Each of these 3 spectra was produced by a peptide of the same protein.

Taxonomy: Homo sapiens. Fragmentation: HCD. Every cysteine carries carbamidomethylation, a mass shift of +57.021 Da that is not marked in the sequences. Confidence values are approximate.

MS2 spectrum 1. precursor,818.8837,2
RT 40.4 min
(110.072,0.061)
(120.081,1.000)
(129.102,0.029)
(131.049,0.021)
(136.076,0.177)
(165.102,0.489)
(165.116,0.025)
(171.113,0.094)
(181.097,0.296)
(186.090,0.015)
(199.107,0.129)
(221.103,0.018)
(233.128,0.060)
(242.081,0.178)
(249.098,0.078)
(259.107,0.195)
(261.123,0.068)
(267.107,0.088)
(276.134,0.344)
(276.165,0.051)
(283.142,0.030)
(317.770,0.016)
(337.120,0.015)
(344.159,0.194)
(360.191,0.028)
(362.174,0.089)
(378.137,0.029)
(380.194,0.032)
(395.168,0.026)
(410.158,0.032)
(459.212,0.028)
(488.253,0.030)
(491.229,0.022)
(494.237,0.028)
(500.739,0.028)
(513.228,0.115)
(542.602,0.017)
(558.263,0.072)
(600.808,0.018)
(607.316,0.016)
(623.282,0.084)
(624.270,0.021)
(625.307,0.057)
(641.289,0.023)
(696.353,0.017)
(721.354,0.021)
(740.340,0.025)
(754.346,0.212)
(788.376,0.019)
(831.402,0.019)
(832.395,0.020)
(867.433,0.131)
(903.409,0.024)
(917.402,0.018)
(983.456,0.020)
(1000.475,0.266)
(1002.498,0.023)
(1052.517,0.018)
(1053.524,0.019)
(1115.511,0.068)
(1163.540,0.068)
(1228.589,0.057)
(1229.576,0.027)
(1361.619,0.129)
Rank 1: FQPTYPYVQHEID
Conf.: 99%
Peak labels:
mz,ion
513.23,y_4
641.29,y_5 +Q
903.41,y_7 +YV
1000.48,y_8 +P
500.74,y_8++
1163.54,y_9 +Y
1361.62,y_11 +PT
276.13,b_2 +FQ
623.28,y_5-H2O
624.27,y_5-NH3
362.17,y_6-NH3++
983.46,y_8-NH3
259.11,b_2-NH3
171.11,PT-CO internal
181.10,PT-H2O internal
199.11,PT internal
233.13,YP-CO internal
249.10,HE-H2O internal
261.12,YP internal
267.11,HE internal
360.19,PYV internal
380.19,HEI internal
395.17,QHE internal
488.25,PYVQ internal
494.24,VQHE internal
625.31,PYVQH internal
721.35,PTYPYV internal
754.35,PYVQHE internal
110.07,immonium H
120.08,immonium F
136.08,immonium Y

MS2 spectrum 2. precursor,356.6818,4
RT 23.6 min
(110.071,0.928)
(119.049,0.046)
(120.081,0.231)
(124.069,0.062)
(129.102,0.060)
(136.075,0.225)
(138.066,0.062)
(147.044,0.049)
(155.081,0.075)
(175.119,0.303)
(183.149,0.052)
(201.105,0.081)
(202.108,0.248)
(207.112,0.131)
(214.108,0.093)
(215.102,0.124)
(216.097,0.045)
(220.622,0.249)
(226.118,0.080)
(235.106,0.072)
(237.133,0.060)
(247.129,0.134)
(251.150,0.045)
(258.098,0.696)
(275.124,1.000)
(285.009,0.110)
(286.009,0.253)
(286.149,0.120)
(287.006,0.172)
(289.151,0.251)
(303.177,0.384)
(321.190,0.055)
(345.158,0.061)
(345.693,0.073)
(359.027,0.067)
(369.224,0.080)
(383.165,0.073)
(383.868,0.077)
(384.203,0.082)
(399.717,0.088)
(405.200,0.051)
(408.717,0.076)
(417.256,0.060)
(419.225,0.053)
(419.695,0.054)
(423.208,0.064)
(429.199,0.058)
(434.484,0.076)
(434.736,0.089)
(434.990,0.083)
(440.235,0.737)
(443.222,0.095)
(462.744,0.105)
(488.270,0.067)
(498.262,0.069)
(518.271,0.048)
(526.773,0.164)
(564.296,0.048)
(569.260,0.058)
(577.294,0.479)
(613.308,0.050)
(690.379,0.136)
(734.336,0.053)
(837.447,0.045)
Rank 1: HHPGASFLHHQR
Conf.: 99%
Peak labels:
mz,ion
175.12,y_1 +R
303.18,y_2 +Q
440.24,y_3 +H
220.62,y_3++
577.29,y_4 +H
289.15,y_4++
690.38,y_5 +L
345.69,y_5++
837.45,y_6 +F
419.23,y_6++
462.74,y_7++ +S
498.26,y_8++ +A
526.77,y_9++ +G
383.87,y_10+++ +P
275.12,b_2 +HH
138.07,b_2++
429.20,b_4 +PG
215.10,b_4++
734.34,b_7 +ASF
286.15,y_2-NH3
423.21,y_3-NH3
569.26,b_6-H2O
247.13,a_2
155.08,PG internal
207.11,SF-CO internal
216.10,GAS internal
226.12,PGA internal
235.11,SF internal
251.15,LH internal
110.07,immonium H
120.08,immonium F
384.20,y_10+++ 13C

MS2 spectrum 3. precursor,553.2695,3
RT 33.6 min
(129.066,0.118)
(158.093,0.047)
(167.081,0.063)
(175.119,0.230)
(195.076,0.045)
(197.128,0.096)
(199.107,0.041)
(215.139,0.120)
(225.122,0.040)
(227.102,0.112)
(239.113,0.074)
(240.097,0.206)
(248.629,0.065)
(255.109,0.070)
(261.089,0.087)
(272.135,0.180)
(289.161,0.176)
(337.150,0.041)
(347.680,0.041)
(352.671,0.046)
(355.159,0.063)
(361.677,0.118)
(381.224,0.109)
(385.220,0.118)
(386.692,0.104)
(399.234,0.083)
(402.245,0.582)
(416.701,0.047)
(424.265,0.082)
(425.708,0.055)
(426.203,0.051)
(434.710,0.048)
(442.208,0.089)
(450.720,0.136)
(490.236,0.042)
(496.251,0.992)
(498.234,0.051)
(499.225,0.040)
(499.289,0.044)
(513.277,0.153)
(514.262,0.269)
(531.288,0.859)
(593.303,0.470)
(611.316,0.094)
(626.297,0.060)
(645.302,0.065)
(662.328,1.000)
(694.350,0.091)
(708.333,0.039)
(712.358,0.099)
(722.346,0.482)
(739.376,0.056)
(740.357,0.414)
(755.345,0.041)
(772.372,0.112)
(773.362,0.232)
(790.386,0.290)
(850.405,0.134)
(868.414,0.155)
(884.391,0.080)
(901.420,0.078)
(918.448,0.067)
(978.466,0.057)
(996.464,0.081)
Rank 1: Q[Deamidated]LRDPEQQMELNR
Conf.: 99%
Peak labels:
mz,ion
175.12,y_1 +R
289.16,y_2 +N
402.25,y_3 +L
531.29,y_4 +E
662.33,y_5 +M
790.39,y_6 +Q
918.45,y_7 +Q
708.33,y_11++
399.23,b_3 +Q[Deamidated]LR
514.26,b_4 +D
611.32,b_5 +P
740.36,b_6 +E
868.41,b_7 +Q
434.71,b_7++
996.46,b_8 +Q
158.09,y_1-NH3
272.14,y_2-NH3
385.22,y_3-NH3
513.28,y_4-H2O
645.30,y_5-NH3
772.37,y_6-H2O
773.36,y_6-NH3
386.69,y_6-H2O++
901.42,y_7-NH3
450.72,y_7-H2O++
225.12,b_2-H2O
381.22,b_3-H2O
496.25,b_4-H2O
248.63,b_4-H2O++
593.30,b_5-H2O
722.35,b_6-H2O
361.68,b_6-H2O++
850.41,b_7-H2O
425.71,b_7-H2O++
978.47,b_8-H2O
215.14,a_2
712.36,a_6
199.11,PE-CO internal
227.10,PE internal
261.09,ME internal
337.15,PEQ-H2O internal
355.16,PEQ internal

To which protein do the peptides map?
Low-density lipoprotein receptor class A domain-containing protein 4 (LDLRAD4, O15165).

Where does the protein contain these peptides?
FQPTYPYVQHEID (155-167), QLRDPEQQMELNR (190-202), HHPGASFLHHQR (261-272).

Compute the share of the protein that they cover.
That is 38 of 306 residues, so 12%.